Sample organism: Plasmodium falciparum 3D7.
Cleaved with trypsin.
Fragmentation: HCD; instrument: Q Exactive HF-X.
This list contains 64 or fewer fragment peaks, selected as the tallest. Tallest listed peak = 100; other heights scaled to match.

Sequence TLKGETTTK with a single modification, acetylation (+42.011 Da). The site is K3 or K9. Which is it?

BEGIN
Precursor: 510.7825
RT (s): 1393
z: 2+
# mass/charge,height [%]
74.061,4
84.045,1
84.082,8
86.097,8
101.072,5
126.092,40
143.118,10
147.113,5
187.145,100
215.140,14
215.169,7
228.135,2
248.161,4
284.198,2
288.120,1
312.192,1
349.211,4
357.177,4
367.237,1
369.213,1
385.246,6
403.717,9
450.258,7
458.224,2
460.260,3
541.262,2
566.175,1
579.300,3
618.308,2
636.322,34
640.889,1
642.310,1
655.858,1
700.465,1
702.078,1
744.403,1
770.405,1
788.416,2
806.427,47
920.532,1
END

K3 bears the modification, and the peptide is TLK(+42.01)GETTTK. Modification at K3 explains b3 at 385.246, y4 at 450.258 and y6 at 636.322; modification at K9 does not.

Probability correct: 0.90
Ions assigned: 187.15 -> a2; 806.43 -> y7; 126.09 -> immonium K(ac)-NH3; 636.32 -> y6; 215.14 -> b2; 143.12 -> immonium K(ac); 403.72 -> y7++; 84.08 -> immonium K-NH3; 86.10 -> immonium L/I; 450.26 -> y4; 385.25 -> b3; 147.11 -> y1; 74.06 -> a1; 349.21 -> y3; 248.16 -> y2; 357.18 -> int K(+42.01)GE; 579.30 -> y5; 460.26 -> y8++; 284.20 -> int LK(+42.01); 618.31 -> y6-H2O; 228.14 -> int K(+42.01)G; 458.22 -> int K(+42.01)GET; 788.42 -> y7-H2O; 288.12 -> int GET; 84.05 -> immonium E-H2O; 367.24 -> b3-H2O